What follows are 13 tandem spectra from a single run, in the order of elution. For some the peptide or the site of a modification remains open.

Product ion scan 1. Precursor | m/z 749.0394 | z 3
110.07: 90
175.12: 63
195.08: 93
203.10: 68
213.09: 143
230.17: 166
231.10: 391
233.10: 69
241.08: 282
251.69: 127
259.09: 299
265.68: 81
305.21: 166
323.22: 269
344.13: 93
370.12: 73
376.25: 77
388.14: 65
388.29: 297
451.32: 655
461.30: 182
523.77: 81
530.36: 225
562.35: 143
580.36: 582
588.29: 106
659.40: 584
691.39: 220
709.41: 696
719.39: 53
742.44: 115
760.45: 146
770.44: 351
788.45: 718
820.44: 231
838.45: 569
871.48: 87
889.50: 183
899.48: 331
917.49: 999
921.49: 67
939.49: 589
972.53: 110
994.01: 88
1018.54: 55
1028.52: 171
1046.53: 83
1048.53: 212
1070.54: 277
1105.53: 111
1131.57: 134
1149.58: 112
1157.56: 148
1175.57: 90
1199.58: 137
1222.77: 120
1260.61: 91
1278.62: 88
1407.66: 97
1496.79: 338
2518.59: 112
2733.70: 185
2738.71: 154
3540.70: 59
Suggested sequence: EEPK(tmtpro)EEEMTEEEK(tmtpro)
Chance of being right: 99%
Other contenders: none found
Formula: C82[13C]14H155N17[15N]4O37S; Theoretical neutral mass: 2244.0965 Da; Precursor error: -0.0 ppm; Intensity explained: 74%; Cleavages seen: 10 of 12; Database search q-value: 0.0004; Measured neutral mass: 2244.096 Da; Order taken from the database: P3-K4
Fragment matches: 231.10 [a2]; 233.10 [internal-MT]; 241.08 [b2-H2O]; 259.09 [b2]; 305.21 [intact tag]; 370.12 [internal-EEE-H2O]; 388.14 [internal-EEE]; 451.32 [y1]; 523.77 [b6(2+)]; 530.36 [internal-PK(tmtpro)]; 562.35 [y2-H2O]; 580.36 [y2]; 588.29 [b7(2+)]; 659.40 [internal-EPK(tmtpro)]; 691.39 [y3-H2O]; 709.41 [y3]; 760.45 [a4]; 770.44 [b4-H2O]; 788.45 [b4]; 820.44 [y4-H2O]; 838.45 [y4]; 889.50 [a5]; 899.48 [b5-H2O]; 917.49 [b5]; 921.49 [y5-H2O]; 939.49 [y5]; 994.01 [y11(2+)]; 1018.54 [a6]; 1028.52 [b6-H2O]; 1046.53 [b6]; 1048.53 [internal-PK(tmtpro)EEEM]; 1070.54 [y6]; 1157.56 [b7-H2O]; 1175.57 [b7]; 1199.58 [y7]; 1407.66 [b9]

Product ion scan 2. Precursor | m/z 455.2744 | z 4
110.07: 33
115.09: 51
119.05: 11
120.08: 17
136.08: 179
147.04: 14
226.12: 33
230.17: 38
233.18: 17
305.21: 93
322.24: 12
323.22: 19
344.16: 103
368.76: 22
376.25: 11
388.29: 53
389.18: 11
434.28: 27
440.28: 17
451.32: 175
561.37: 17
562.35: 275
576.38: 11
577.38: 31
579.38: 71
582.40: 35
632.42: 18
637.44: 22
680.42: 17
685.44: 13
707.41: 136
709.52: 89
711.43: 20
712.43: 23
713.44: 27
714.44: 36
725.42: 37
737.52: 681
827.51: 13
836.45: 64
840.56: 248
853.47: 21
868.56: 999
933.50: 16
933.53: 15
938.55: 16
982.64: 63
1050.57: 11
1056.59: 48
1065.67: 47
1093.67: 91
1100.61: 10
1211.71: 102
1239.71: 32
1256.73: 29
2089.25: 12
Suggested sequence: (tmtpro)-K(tmtpro)MPQ(-nh3)YQK(tmtpro)
Chance of being right: 20%
Other contenders: (tmtpro)-K(tmtpro)MPQYQ(-nh3)K(tmtpro) (prob. 20%)
Localization is not certain.
Measured neutral mass: 1817.068 Da
Fragment matches under the best match: 136.08 [immonium Y]; 305.21 [intact tag]; 451.32 [y1]; 561.37 [y2-H2O]; 562.35 [y2-NH3]; 579.38 [y2]; 709.52 [a1]; 725.42 [y3-NH3]; 737.52 [b1]; 836.45 [y4-NH3]; 840.56 [a2]; 853.47 [y4]; 868.56 [b2]; 933.50 [y5-NH3]; 1211.71 [a5]; 1239.71 [b5]

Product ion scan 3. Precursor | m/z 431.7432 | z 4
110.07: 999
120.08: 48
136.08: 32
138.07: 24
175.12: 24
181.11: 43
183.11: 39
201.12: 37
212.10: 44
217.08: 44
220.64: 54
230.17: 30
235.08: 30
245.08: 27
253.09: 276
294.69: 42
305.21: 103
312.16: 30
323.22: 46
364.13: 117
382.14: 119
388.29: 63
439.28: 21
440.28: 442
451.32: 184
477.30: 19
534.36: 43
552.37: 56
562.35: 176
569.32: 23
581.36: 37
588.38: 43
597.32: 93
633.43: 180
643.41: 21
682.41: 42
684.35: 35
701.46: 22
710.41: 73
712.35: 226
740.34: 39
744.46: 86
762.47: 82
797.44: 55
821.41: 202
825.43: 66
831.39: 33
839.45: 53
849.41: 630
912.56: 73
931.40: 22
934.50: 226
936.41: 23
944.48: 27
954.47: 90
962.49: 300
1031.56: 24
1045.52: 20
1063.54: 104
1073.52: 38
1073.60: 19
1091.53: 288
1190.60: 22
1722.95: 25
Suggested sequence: (tmtpro)-HDEYLEVT(-h2o)K(tmtpro)
Chance of being right: 85%
Other contenders: none found
Formula: C66[13C]14H124N14[15N]4O23; Theoretical neutral mass: 1722.9438 Da; Precursor error: -0.1 ppm; Intensity explained: 57%; Cleavages seen: 5 of 8; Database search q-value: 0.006; Measured neutral mass: 1722.944 Da; Order taken from the database: H1-Y4
Fragment matches: 110.07 [immonium H]; 136.08 [immonium Y]; 183.11 [internal-VT(-h2o)]; 217.08 [internal-DE-CO]; 245.08 [internal-DE]; 305.21 [intact tag]; 312.16 [internal-EVT(-h2o)]; 451.32 [y1]; 534.36 [y2]; 633.43 [y3]; 744.46 [y4-H2O]; 762.47 [y4]; 821.41 [a4]; 831.39 [b4-H2O]; 849.41 [b4]; 934.50 [a5]; 944.48 [b5-H2O]; 962.49 [b5]; 1063.54 [a6]; 1073.52 [b6-H2O]; 1091.53 [b6]; 1190.60 [b7]

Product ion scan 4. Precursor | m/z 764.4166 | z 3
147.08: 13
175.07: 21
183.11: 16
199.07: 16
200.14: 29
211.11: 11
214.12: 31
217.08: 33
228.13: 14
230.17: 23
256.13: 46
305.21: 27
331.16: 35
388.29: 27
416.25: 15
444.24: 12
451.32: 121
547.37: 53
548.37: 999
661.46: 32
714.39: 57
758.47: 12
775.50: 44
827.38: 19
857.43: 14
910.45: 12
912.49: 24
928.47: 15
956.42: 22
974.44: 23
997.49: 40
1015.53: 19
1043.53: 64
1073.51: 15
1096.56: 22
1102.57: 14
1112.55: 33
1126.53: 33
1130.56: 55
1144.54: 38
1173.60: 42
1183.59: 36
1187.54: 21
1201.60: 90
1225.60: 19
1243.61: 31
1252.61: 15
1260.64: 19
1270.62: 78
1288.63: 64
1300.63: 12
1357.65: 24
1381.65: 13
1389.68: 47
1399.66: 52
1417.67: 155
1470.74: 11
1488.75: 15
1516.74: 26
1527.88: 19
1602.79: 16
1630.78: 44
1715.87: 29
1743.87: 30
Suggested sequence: SSVGINRPTMSASEVNIPK(tmtpro)
Chance of being right: 99%
Other contenders: none found
Formula: C91[13C]7H168N26[15N]2O32S; Theoretical neutral mass: 2290.2276 Da; Precursor error: +0.2 ppm; Intensity explained: 82%; Cleavages seen: 14 of 18; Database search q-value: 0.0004; Measured neutral mass: 2290.228 Da; Order taken from the database: V3-G4, N6-R7, P8-T9
Fragment matches: 147.08 [a2]; 175.07 [b2]; 199.07 [internal-SE-H2O]; 200.14 [internal-IN-CO]; 214.12 [internal-VN]; 217.08 [internal-SE]; 228.13 [internal-IN]; 256.13 [b3-H2O]; 305.21 [intact tag]; 331.16 [b4]; 416.25 [a5]; 444.24 [b5]; 451.32 [y1]; 548.37 [y2]; 661.46 [y3]; 714.39 [b7]; 758.47 [y4-NH3]; 775.50 [y4]; 912.49 [b9]; 1015.53 [a10]; 1043.53 [b10]; 1102.57 [a11]; 1112.55 [b11-H2O]; 1130.56 [b11]; 1173.60 [a12]; 1183.59 [b12-H2O]; 1201.60 [b12]; 1260.64 [a13]; 1270.62 [b13-H2O]; 1288.63 [b13]; 1389.68 [a14]; 1399.66 [b14-H2O]; 1417.67 [b14]; 1488.75 [a15]; 1516.74 [b15]; 1602.79 [a16]; 1630.78 [b16]; 1715.87 [a17]; 1743.87 [b17]

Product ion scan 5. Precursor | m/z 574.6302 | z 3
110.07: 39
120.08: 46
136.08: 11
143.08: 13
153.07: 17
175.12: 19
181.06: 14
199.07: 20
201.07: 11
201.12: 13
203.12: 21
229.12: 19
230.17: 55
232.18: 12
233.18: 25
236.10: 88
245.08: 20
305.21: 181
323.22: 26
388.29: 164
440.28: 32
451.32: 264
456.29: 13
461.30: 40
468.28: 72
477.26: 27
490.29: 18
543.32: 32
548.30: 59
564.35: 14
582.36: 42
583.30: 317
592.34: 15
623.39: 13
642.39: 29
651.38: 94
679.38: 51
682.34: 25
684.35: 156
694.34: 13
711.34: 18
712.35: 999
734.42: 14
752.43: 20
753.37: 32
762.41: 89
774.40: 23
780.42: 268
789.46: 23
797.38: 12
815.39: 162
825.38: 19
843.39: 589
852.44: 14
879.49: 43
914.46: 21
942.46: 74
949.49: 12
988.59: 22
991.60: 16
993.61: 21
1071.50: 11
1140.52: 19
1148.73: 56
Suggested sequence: (tmtpro)-YDEMVES(-h2o)MK(tmtpro)
Chance of being right: 90%
Other contenders: none found
Formula: C63[13C]14H122N12[15N]4O23S2; Theoretical neutral mass: 1720.8661 Da; Precursor error: +1.5 ppm; Intensity explained: 76%; Cleavages seen: 8 of 8; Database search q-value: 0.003; Measured neutral mass: 1720.869 Da; Order taken from the database: none
Fragment matches: 136.08 [immonium Y]; 181.06 [internal-ES(-h2o)-H2O]; 199.07 [internal-ES(-h2o)]; 201.07 [internal-S(-h2o)M]; 201.12 [internal-VE-CO]; 229.12 [internal-VE]; 245.08 [internal-DE]; 305.21 [intact tag]; 440.28 [a1]; 451.32 [y1]; 468.28 [b1]; 564.35 [y2-H2O]; 582.36 [y2]; 583.30 [b2]; 651.38 [y3]; 684.35 [a3]; 694.34 [b3-H2O]; 712.35 [b3]; 762.41 [y4-H2O]; 780.42 [y4]; 815.39 [a4]; 825.38 [b4-H2O]; 843.39 [b4]; 879.49 [y5]; 914.46 [a5]; 942.46 [b5]; 1071.50 [b6]; 1140.52 [b7]

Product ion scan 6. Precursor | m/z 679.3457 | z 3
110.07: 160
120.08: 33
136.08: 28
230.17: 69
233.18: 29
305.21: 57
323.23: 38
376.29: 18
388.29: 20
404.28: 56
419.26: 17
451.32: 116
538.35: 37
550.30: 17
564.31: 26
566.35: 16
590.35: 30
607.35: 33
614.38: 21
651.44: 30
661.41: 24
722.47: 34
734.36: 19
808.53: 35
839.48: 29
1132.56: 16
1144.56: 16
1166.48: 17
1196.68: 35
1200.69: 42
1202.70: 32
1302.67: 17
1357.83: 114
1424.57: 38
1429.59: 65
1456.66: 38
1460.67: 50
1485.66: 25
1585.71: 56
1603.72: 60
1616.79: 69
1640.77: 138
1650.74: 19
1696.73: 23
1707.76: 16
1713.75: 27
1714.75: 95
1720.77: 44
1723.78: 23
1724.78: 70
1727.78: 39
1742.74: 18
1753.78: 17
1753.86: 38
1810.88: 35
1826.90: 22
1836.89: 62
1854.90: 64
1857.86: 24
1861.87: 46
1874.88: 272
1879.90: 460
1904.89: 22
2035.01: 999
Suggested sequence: not identified
Measured neutral mass: 2035.015 Da

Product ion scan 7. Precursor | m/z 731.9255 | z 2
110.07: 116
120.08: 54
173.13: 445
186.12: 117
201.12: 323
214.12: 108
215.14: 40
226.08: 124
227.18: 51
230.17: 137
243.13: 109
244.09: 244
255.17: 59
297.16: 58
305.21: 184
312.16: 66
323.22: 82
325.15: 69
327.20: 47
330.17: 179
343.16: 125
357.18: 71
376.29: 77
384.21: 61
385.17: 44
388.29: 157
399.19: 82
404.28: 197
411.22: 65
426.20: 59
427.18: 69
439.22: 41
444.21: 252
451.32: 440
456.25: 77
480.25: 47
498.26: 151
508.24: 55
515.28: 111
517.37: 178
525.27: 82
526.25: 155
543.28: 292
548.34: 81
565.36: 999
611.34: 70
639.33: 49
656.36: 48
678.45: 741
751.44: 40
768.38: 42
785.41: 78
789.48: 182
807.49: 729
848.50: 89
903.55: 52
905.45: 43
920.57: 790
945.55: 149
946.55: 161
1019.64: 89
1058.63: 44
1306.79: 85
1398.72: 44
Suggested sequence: SLENVLEINK(tmtpro)
Chance of being right: 99%
Other contenders: none found
Formula: C58[13C]7H112N14[15N]2O21; Theoretical neutral mass: 1461.8363 Da; Precursor error: +0.1 ppm; Intensity explained: 76%; Cleavages seen: 8 of 9; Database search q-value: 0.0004; Measured neutral mass: 1461.836 Da; Order taken from the database: S1-L2
Fragment matches: 173.13 [a2]; 186.12 [internal-NV-CO]; 201.12 [b2]; 214.12 [internal-NV]; 215.14 [internal-LE-CO]; 226.08 [internal-EN-H2O]; 243.13 [internal-LE]; 244.09 [internal-EN]; 305.21 [intact tag]; 312.16 [b3-H2O]; 325.15 [internal-ENV-H2O]; 327.20 [internal-NVL]; 330.17 [b3]; 343.16 [internal-ENV]; 357.18 [internal-LEN]; 426.20 [b4-H2O]; 427.18 [b4-NH3]; 444.21 [b4]; 451.32 [y1]; 456.25 [internal-LENV]; 515.28 [a5]; 525.27 [b5-H2O]; 526.25 [b5-NH3]; 543.28 [b5]; 548.34 [y2-NH3]; 565.36 [y2]; 639.33 [b6-NH3]; 656.36 [b6]; 678.45 [y3]; 768.38 [b7-NH3]; 785.41 [b7]; 789.48 [y4-H2O]; 807.49 [y4]; 903.55 [y5-NH3]; 920.57 [y5]; 1019.64 [y6]

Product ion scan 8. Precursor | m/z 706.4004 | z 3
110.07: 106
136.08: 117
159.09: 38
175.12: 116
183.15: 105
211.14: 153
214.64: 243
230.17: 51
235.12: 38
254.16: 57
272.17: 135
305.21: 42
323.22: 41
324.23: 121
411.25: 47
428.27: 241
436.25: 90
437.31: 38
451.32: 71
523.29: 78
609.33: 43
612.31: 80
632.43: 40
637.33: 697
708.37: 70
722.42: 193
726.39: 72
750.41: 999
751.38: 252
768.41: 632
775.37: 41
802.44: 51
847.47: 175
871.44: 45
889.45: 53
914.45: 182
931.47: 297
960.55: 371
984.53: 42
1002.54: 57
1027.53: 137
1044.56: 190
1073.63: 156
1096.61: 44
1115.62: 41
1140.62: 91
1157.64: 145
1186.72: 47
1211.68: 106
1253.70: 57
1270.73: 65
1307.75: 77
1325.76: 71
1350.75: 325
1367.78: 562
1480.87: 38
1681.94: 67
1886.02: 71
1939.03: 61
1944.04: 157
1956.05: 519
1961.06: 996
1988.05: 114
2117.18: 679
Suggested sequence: (tmtpro)-MSNIPLLLYPQDRPR
Chance of being right: 99%
Other contenders: none found
Formula: C89[13C]7H158N24[15N]2O25S; Theoretical neutral mass: 2116.1788 Da; Precursor error: +0.3 ppm; Intensity explained: 72%; Cleavages seen: 12 of 14; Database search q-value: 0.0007; Measured neutral mass: 2116.179 Da; Order taken from the database: P10-D12
Fragment matches: 136.08 [immonium Y]; 175.12 [y1]; 183.15 [internal-IP-CO]; 211.14 [internal-IP]; 214.64 [y3(2+)]; 254.16 [y2-H2O]; 272.17 [y2]; 305.21 [intact tag]; 324.23 [internal-IPL]; 411.25 [y3-NH3]; 428.27 [y3]; 436.25 [b1]; 437.31 [internal-IPLL]; 523.29 [b2]; 609.33 [a3]; 637.33 [b3]; 722.42 [a4]; 750.41 [b4]; 751.38 [y6-NH3]; 768.41 [y6]; 847.47 [b5]; 914.45 [y7-NH3]; 931.47 [y7]; 960.55 [b6]; 1027.53 [y8-NH3]; 1044.56 [y8]; 1073.63 [b7]; 1140.62 [y9-NH3]; 1157.64 [y9]; 1186.72 [b8]; 1253.70 [y10-NH3]; 1270.73 [y10]; 1350.75 [y11-NH3]; 1367.78 [y11]; 1480.87 [y12]; 1681.94 [y14]; 2117.18 [parent]

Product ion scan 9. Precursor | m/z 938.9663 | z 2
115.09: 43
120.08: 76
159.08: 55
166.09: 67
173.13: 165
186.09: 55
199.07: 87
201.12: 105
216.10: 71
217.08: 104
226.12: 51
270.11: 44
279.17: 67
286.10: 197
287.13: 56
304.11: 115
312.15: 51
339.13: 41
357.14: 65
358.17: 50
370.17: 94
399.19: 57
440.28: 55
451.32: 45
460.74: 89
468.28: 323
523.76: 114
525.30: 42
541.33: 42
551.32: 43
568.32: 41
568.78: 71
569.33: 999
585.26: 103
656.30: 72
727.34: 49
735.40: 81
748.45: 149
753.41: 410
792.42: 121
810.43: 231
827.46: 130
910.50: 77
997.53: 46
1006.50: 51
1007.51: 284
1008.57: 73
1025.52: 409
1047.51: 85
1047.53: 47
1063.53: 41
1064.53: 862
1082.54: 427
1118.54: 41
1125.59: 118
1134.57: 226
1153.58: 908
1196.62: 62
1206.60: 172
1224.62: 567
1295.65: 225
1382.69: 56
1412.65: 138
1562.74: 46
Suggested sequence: (tmtpro)-YTPSGQSGAAASESLF
Chance of being right: 99%
Other contenders: none found
Formula: C76[13C]7H126N18[15N]2O29; Theoretical neutral mass: 1875.9175 Da; Precursor error: +0.3 ppm; Intensity explained: 78%; Cleavages seen: 12 of 15; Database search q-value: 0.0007; Measured neutral mass: 1875.918 Da; Order taken from the database: P3-S4, Q6-S7, E13-S14
Fragment matches: 120.08 [immonium F]; 159.08 [internal-AS]; 166.09 [y1]; 173.13 [internal-SL-CO]; 186.09 [internal-GQ]; 199.07 [internal-SE-H2O]; 201.12 [internal-SL]; 216.10 [internal-QS]; 217.08 [internal-SE]; 279.17 [y2]; 286.10 [internal-SES-H2O]; 287.13 [internal-SGAA]; 304.11 [internal-SES]; 370.17 [internal-PSGQ]; 440.28 [a1]; 468.28 [b1]; 541.33 [a2]; 551.32 [b2-H2O]; 569.33 [b2]; 735.40 [b4-H2O]; 753.41 [b4]; 792.42 [b5-H2O]; 810.43 [b5]; 997.53 [a7]; 1007.51 [b7-H2O]; 1025.52 [b7]; 1064.53 [b8-H2O]; 1082.54 [b8]; 1125.59 [a9]; 1153.58 [b9]; 1196.62 [a10]; 1206.60 [b10-H2O]; 1224.62 [b10]; 1295.65 [b11]; 1382.69 [b12]

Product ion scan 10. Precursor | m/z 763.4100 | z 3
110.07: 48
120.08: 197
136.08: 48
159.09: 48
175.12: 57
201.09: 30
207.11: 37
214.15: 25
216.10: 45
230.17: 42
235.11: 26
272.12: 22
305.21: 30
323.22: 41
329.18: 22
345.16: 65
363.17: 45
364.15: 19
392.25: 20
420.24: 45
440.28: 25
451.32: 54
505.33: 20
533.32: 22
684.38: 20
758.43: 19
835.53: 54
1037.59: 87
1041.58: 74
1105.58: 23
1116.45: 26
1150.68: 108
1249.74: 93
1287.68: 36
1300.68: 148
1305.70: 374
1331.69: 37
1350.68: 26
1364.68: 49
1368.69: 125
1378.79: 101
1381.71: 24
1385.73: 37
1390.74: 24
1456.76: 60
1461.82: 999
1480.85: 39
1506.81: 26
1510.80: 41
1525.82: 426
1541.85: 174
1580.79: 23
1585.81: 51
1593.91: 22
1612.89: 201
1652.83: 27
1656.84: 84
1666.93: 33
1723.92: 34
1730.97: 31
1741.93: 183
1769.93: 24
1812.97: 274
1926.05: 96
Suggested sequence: FSQLAEAYEVLSDEVK(tmtpro)R
Chance of being right: 99%
Other contenders: none found
Formula: C96[13C]7H163N23[15N]2O33; Theoretical neutral mass: 2287.2021 Da; Precursor error: +2.7 ppm; Intensity explained: 37%; Cleavages seen: 12 of 16; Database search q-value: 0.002; Measured neutral mass: 2287.208 Da; Order taken from the database: F1-S2, S12-D13, E14-K16
Fragment matches: 120.08 [immonium F]; 136.08 [immonium Y]; 175.12 [y1]; 207.11 [a2]; 235.11 [b2]; 272.12 [internal-AEA]; 305.21 [intact tag]; 329.18 [internal-SQL]; 345.16 [b3-H2O]; 363.17 [b3]; 364.15 [internal-EAY]; 835.53 [y4]; 1037.59 [y6]; 1150.68 [y7]; 1249.74 [y8]; 1378.79 [y9]; 1541.85 [y10]; 1612.89 [y11]; 1723.92 [y12-H2O]; 1741.93 [y12]; 1812.97 [y13]; 1926.05 [y14]

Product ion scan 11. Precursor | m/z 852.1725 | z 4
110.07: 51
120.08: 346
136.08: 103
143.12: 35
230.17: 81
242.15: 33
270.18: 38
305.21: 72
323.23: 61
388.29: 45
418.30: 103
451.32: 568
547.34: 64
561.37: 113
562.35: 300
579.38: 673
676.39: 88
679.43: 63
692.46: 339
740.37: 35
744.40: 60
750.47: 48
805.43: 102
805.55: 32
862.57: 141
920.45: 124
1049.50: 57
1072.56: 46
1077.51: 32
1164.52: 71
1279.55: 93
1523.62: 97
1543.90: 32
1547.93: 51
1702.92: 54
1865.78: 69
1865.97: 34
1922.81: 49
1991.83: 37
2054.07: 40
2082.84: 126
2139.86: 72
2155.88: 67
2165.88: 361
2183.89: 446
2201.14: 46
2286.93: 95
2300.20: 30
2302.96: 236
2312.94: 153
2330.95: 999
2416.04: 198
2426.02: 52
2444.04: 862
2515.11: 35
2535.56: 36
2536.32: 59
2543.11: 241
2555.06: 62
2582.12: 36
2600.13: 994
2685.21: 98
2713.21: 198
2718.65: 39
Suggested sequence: (tmtpro)-LEEEDEDDEDGERGC(cam)TFLVGLIQK(tmtpro) via the M+1 peak
Chance of being right: 99%
Other contenders: none found
Formula: C132[13C]14H232N32[15N]4O54S; Theoretical neutral mass: 3403.6586 Da; Intensity explained: 87%; Cleavages seen: 20 of 23; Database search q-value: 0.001; Measured neutral mass: 3404.661 Da (M+1 peak); Order taken from the database: E9-D10, G11-R13
Fragment matches: 120.08 [immonium F]; 242.15 [internal-IQ]; 270.18 [internal-LVG]; 305.21 [intact tag]; 418.30 [b1]; 451.32 [y1]; 547.34 [b2]; 561.37 [y2-H2O]; 562.35 [y2-NH3]; 579.38 [y2]; 676.39 [b3]; 692.46 [y3]; 805.43 [b4]; 805.55 [y4]; 862.57 [y5]; 920.45 [b5]; 1049.50 [b6]; 1164.52 [b7]; 1279.55 [b8]; 1523.62 [b10]; 1865.78 [b13]; 1922.81 [b14]; 2082.84 [b15]; 2155.88 [a16]; 2165.88 [b16-H2O]; 2183.89 [b16]; 2302.96 [a17]; 2312.94 [b17-H2O]; 2330.95 [b17]; 2416.04 [a18]; 2426.02 [b18-H2O]; 2444.04 [b18]; 2515.11 [a19]; 2543.11 [b19]; 2582.12 [b20-H2O]; 2600.13 [b20]; 2685.21 [a21]; 2713.21 [b21]

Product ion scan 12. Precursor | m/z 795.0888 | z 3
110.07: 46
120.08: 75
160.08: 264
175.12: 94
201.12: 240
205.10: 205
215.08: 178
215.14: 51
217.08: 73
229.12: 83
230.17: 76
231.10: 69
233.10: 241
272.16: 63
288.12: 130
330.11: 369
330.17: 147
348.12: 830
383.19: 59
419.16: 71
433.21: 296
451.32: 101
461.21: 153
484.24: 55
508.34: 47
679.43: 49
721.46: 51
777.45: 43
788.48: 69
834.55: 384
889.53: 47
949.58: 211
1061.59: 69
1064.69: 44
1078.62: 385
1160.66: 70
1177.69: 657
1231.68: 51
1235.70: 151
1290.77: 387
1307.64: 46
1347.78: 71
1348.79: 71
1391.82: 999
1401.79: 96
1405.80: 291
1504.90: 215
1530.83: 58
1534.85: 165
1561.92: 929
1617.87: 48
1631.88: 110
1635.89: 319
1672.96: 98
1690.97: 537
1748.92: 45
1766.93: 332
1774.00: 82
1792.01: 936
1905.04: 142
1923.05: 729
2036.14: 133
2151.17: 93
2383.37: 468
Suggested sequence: MTDIMTEGITIVEDINK(tmtpro)R
Chance of being right: 99%
Other contenders: none found
Formula: C95[13C]7H176N24[15N]2O34S2; Theoretical neutral mass: 2382.2459 Da; Precursor error: -0.6 ppm; Intensity explained: 76%; Cleavages seen: 15 of 17; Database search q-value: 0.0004; Measured neutral mass: 2382.245 Da; Order taken from the database: M1-T2, N16-K17
Fragment matches: 175.12 [y1]; 201.12 [internal-DI-CO]; 205.10 [a2]; 215.08 [b2-H2O]; 215.14 [internal-IT]; 217.08 [internal-TD]; 229.12 [internal-DI]; 231.10 [internal-TE]; 233.10 [b2]; 272.16 [internal-GIT]; 288.12 [internal-TEG]; 330.11 [b3-H2O]; 330.17 [internal-TDI]; 348.12 [b3]; 419.16 [internal-MTEG]; 433.21 [a4]; 461.21 [b4]; 721.46 [y3]; 834.55 [y4]; 949.58 [y5]; 1061.59 [y6-NH3]; 1078.62 [y6]; 1160.66 [y7-NH3]; 1177.69 [y7]; 1290.77 [y8]; 1391.82 [y9]; 1504.90 [y10]; 1561.92 [y11]; 1672.96 [y12-H2O]; 1690.97 [y12]; 1774.00 [y13-H2O]; 1792.01 [y13]; 1905.04 [y14-H2O]; 1923.05 [y14]; 2036.14 [y15]; 2151.17 [y16]

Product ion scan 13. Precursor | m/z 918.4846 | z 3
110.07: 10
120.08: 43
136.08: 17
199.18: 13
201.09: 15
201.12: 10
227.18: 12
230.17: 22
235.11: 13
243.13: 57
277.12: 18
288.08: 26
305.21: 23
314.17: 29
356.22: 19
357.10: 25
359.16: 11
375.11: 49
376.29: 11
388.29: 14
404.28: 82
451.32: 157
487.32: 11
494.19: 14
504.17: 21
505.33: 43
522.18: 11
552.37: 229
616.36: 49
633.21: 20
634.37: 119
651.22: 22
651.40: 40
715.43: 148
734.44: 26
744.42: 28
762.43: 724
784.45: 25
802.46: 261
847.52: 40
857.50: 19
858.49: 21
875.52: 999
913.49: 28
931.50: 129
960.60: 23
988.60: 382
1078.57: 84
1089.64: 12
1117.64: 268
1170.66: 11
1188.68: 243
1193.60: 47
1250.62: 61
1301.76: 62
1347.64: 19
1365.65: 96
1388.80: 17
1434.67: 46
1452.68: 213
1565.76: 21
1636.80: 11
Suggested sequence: (tmtpro)-VTEQLIEAISN(deam)GDFESYTK(tmtpro)
Chance of being right: 99%
Other contenders: none found
Formula: C110[13C]14H195N23[15N]4O42; Theoretical neutral mass: 2752.4304 Da; Precursor error: +0.6 ppm; Intensity explained: 96%; Cleavages seen: 18 of 18; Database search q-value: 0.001; Measured neutral mass: 2752.432 Da; Order taken from the database: none
Fragment matches: 120.08 [immonium F]; 136.08 [immonium Y]; 199.18 [internal-LI-CO]; 201.09 [internal-EA]; 201.12 [internal-IS]; 227.18 [internal-LI]; 243.13 [internal-IE]; 277.12 [internal-FE]; 288.08 [internal-N(deam)GD]; 305.21 [intact tag]; 314.17 [internal-IEA]; 356.22 [internal-LIE]; 359.16 [internal-TEQ]; 375.11 [internal-SN(deam)GD]; 376.29 [a1]; 404.28 [b1]; 451.32 [y1]; 487.32 [b2-H2O]; 505.33 [b2]; 552.37 [y2]; 616.36 [b3-H2O]; 634.37 [b3]; 715.43 [y3]; 734.44 [a4]; 744.42 [b4-H2O]; 762.43 [b4]; 784.45 [y4-H2O]; 802.46 [y4]; 847.52 [a5]; 857.50 [b5-H2O]; 858.49 [b5-NH3]; 875.52 [b5]; 913.49 [y5-H2O]; 931.50 [y5]; 960.60 [a6]; 988.60 [b6]; 1078.57 [y6]; 1089.64 [a7]; 1117.64 [b7]; 1170.66 [b8-H2O]; 1188.68 [b8]; 1193.60 [y7]; 1250.62 [y8]; 1301.76 [b9]; 1347.64 [y9-H2O]; 1365.65 [y9]; 1388.80 [b10]; 1434.67 [y10-H2O]; 1452.68 [y10]; 1565.76 [y11]; 1636.80 [y12]

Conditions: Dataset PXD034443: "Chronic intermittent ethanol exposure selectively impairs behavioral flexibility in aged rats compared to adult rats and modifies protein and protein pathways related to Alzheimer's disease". Sample organism: Rattus norvegicus. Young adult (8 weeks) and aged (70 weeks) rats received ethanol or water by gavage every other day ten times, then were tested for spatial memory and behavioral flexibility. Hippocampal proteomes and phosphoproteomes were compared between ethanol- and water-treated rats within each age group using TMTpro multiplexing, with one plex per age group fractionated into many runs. The protease used was trypsin. Measured on Q Exactive HF.